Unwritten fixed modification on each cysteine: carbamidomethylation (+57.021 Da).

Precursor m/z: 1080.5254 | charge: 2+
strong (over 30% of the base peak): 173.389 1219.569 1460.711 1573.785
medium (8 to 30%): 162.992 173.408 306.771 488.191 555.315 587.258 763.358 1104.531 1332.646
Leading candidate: ACQQVLQLDGGDDMEVLLR
Posterior probability: 90%
PTMs: only the fixed ones
Molecular formula: C89H150N26O32S2
Intensity explained: 51%
Protein match: TIGR04255 family protein (FEAC_19990, A0A0D8FTL0)
Protein positions: 177-195
Organism: Ferrimicrobium acidiphilum
Ions assigned: b4 = 488.191, b5 = 587.258, y10 = 1104.531, y11 = 1219.569, y12 = 1332.646, y13 = 1460.711, y14 = 1573.785

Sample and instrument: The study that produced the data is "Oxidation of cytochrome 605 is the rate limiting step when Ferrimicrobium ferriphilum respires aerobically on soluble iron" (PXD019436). The sample was sourced from Ferrimicrobium acidiphilum DSM 19497. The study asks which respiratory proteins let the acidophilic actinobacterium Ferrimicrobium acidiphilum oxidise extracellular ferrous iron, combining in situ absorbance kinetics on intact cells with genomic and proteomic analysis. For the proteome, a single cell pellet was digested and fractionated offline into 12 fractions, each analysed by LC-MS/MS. Experimental condition: run type: fraction series; strain: DSM 19497; material: cells; fraction: basic reverse phase fraction 08. Protein digestion was performed with trypsin. The peptide ions were fragmented by HCD; the mass spectrometer was Orbitrap Fusion.